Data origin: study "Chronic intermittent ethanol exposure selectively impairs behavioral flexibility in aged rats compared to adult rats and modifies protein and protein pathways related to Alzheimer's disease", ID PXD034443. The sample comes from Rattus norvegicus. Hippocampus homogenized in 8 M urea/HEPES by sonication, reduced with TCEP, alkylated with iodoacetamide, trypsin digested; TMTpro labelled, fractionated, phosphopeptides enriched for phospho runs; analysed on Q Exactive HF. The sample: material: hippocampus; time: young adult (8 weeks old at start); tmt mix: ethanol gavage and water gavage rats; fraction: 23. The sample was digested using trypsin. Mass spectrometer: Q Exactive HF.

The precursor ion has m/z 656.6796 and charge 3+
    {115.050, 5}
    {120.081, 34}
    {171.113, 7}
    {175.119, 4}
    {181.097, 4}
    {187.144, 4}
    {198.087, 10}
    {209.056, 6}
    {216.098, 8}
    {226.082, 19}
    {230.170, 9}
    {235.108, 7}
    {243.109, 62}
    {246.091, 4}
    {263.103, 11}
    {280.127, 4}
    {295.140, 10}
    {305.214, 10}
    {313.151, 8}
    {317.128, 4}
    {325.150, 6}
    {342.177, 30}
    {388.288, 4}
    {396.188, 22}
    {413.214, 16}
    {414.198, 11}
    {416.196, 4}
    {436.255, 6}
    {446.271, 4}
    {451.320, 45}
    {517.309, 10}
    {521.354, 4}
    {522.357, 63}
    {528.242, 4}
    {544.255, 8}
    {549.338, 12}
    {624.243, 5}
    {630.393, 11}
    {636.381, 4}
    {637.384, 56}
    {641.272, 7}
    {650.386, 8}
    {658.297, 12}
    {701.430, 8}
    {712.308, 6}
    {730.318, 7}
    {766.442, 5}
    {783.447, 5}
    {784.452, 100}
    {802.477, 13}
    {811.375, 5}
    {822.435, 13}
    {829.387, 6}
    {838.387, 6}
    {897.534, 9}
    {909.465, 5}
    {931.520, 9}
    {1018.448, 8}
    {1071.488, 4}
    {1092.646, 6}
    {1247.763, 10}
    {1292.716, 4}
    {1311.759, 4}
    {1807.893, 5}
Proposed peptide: NQVAMNPTNTIFDAK(+304.21) - almost certain
PTMs: a TMTpro tag on K15 | Molecular formula: C79[13C]7H139N21[15N]2O27S | Monoisotopic mass: 1967.0107 Da | Mass error: +3.2 ppm | Cleavages seen: 10 of 14 | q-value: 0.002 | Protein: Heat shock-related 70 kDa protein 2 (Hspa2, P14659) | Residues: 58-72 | Protein's organism: Rattus norvegicus | Residues the ladder does not order: N1-Q2, P7-T10
Matched peaks: y1+ (451.320) | y2+ (522.357) | y3+ (637.384) | y4+ (784.452) | y5+ (897.534) | b2+ (243.109) | b3+ (342.177) | b4+ (413.214) | b5+ (544.255) | b6+ (658.297) | b10+ (1071.488) | y4-H2O+ (766.442) | y9-H2O+ (1292.716) | b2-NH3+ (226.082) | b3-NH3+ (325.150) | b4-NH3+ (396.188) | b6-NH3+ (641.272) | b8-H2O+ (838.387) | VA internal (171.113) | TN-H2O internal (198.087) | TN internal (216.098) | FD-CO internal (235.108) | MN internal (246.091) | FD internal (263.103) | NPT-H2O internal (295.140) | NPT internal (313.151) | AMN internal (317.128) | PTNT internal (414.198) | VAMN internal (416.196) | Imm-F (120.081) | tag ion (305.214)